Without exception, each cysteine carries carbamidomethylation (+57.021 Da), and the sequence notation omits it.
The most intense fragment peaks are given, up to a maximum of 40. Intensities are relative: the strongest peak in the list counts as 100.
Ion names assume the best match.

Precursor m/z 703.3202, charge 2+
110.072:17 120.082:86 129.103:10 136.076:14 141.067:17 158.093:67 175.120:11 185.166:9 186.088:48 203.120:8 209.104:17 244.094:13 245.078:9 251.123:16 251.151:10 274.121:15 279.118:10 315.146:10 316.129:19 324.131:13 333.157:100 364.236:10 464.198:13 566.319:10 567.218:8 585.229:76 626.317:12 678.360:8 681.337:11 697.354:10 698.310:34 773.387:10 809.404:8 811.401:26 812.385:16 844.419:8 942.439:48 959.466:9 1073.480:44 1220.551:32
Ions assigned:
- y5+, 585.229
- y6+, 698.310
- y7+, 811.401
- y8+, 942.439
- y9+, 1073.480
- y10+, 1220.551
- b2+, 186.088
- b3+, 333.157
- b4+, 464.198
- y2-H2O+, 244.094
- y2-NH3+, 245.078
- y5-H2O+, 567.218
- b3-H2O+, 315.146
- b3-NH3+, 316.129
- a2+, 158.093
- HA internal, 209.104
- FM-CO internal, 251.123
- IH internal, 251.151
- FM internal, 279.118
- HAD internal, 324.131
- LIH internal, 364.236
- H immonium, 110.072
- F immonium, 120.082
Best hit: NAFMMLIHADQD
Certainty: very high, 99%
Modifications: none
Intensity explained: 79%
Cleavages seen: 6 of 11
Source protein: Coatomer subunit beta (COPB1, P53618)
Location: 192-203
Species: Homo sapiens
Observed mass: 1404.626 Da
Order not shown by the fragments: N1-A2, H8-D12

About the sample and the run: The sample originates from Homo sapiens. Fragmentation type: HCD.